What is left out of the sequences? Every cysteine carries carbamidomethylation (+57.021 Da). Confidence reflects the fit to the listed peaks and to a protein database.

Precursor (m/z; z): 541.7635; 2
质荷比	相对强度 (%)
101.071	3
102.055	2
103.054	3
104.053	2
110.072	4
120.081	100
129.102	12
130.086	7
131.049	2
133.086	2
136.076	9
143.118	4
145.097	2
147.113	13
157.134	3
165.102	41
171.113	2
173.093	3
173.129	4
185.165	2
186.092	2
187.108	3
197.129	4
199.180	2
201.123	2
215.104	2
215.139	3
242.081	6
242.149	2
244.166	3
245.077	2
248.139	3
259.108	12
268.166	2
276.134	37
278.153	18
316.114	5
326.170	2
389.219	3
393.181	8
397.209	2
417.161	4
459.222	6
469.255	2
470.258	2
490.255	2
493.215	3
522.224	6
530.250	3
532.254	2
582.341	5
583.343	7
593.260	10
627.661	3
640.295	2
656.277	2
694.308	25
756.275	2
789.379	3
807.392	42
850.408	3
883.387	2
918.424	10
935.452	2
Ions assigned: 147.113: y1, 278.153: y2, 393.181: y3, 522.224: y4, 593.260: y5, 694.308: y6, 807.392: y7, 935.452: y8, 276.134: b2, 389.219: b3, 129.102: y1-18, 130.086: y1-17, 789.379: y7-18, 918.424: y8-17, 459.222: y8-18^2+, 259.108: b2-17, 248.139: a2, 145.097: internal-TA-28, 173.093: internal-TA, 197.129: internal-LT-18, 215.139: internal-LT, 242.149: internal-QL, 245.077: internal-ED, 316.114: internal-AED, 417.161: internal-TAED, 101.071: Imm-Q, 102.055: Imm-E, 104.053: Imm-M, 120.081: Imm-F
Suggested sequence: FQLTAEDMK (99%)
Calculated mass: 1081.5114 Da
Intensity explained: 71%
Bond coverage: 8 of 8
Residues whose order the peaks leave open: none

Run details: The origin of the sample is Homo sapiens. Recorded for this sample: method: Q Exactive, LC-MS/MS. Fragmentation method: HCD.